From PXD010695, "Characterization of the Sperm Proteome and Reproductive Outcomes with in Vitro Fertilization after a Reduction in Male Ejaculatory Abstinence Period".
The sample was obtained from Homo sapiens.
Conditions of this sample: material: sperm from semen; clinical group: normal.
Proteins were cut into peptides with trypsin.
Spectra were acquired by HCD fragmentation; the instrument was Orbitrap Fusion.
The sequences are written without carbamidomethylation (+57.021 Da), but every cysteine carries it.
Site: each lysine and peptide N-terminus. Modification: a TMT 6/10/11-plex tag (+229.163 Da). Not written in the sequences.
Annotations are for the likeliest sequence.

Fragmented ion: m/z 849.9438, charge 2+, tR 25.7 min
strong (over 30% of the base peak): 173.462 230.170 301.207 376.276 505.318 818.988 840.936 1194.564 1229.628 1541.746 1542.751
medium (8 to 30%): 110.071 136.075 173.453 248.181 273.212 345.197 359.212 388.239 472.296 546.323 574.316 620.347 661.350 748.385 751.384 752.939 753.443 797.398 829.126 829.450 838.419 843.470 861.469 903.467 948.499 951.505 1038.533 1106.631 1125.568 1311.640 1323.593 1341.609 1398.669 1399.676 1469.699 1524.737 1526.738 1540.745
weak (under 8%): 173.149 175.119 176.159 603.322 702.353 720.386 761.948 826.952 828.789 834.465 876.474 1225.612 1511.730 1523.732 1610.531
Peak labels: y1 376.276; y2 505.318; y3 620.347; y4 751.384; y5 838.419; y6 951.505; y7 1038.533; y8 1125.568; y9 1311.640; y10 1398.669; b1 301.207; b2 388.239; b3 574.316; b4 661.350; b5 748.385; b6 861.469; b7 948.499; b9 1194.564; b10 1323.593; y3-17 603.322; a1 273.212; a3 546.323; a5 720.386; prec-18^2+ 840.936; whole tag 230.170; y10 M+1 1399.676
Proposed peptide: ASWSSLSMDEK
Confidence: very high, 99%
Modified residues: only the fixed ones
Elemental formula: C68[13C]8H121N15[15N]2O24S
Precursor error: +1.8 ppm
Protein: Cytochrome c oxidase subunit 4 isoform 1, mitochondrial (COX4I1, P13073)
Protein positions: 68-78
Order taken from the database: none